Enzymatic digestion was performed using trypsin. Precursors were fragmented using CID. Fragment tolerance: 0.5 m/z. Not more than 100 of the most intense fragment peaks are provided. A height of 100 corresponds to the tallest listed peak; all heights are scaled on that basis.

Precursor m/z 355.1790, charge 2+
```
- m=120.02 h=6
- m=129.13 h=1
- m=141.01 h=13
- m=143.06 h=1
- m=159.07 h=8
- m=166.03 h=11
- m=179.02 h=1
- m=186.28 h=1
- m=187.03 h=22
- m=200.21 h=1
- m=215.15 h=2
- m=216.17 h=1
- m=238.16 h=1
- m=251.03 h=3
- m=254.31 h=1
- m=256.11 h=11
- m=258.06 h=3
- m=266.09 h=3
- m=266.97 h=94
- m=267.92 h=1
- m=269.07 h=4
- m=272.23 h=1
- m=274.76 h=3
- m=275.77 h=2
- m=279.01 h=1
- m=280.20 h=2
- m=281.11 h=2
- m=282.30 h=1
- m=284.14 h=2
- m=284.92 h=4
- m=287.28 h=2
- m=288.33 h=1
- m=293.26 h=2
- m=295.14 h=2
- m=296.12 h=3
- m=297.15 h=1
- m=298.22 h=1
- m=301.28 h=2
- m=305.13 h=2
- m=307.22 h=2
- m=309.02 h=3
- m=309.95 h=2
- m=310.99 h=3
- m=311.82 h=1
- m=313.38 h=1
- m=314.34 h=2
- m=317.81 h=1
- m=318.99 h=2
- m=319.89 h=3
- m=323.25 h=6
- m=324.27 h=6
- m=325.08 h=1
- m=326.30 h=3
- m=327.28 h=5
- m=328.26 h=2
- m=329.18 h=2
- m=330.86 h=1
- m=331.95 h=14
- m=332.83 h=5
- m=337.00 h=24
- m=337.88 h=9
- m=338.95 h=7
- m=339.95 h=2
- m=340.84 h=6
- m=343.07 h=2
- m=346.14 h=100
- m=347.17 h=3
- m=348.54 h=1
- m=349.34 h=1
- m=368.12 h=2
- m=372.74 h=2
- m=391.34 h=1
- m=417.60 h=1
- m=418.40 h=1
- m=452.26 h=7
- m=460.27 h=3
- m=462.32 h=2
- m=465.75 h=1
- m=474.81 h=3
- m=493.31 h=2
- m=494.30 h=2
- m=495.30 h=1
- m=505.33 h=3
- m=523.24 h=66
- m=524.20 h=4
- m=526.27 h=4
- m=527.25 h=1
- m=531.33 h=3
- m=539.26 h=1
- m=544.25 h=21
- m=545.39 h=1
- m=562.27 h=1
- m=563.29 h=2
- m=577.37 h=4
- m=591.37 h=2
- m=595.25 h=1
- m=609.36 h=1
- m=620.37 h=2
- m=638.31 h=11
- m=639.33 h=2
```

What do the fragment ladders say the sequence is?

The uncharged mass of the precursor at m/z 355.1790 (2+) is 708.343 Da.

Reading the y ions from the C-terminus, with water plus a proton (19.018) as the start:
y1 166.03: +147.01 = F
y2 266.97: +100.94 = T
y4 452.26: +185.29 = tentatively A + N, or G + K/Q, order unknown
y5 523.24: +70.98 = A
y6 638.31: +115.07 = D
Gap from the last y ion to MH+: 71.04 = A

b series | from N-terminus | start H+ (1.007):
b? 187.03: +186.02 = tentatively W, or A + D, or E + G, or S + V, order unknown
b? 258.06: +71.03 = A
b? 544.25: +286.19 = an unassigned stretch
Step from the final b ion to the whole peptide (MH+ - H2O): 147.09 = F

What the steps support is ADA(185.29 Da)TF; they leave the rest open.

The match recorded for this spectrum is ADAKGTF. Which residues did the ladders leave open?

KG weighs 185.116, for the gap of 185.29.
Total: 708.344 Da calculated, 708.343 Da from the precursor.

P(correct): 99%
Ion assignments:
imm(F): 120.02
a(2): 159.07
y(1): 166.03
b(2): 187.03
b(3): 258.06
y(2): 266.97
parent-18^2+: 346.14
y(4): 452.26
y(5)-18: 505.33
y(5): 523.24
y(5) isotope: 524.20
b(6)-18: 526.27
b(6): 544.25
b(6) isotope: 545.39
y(6): 638.31
y(6) isotope: 639.33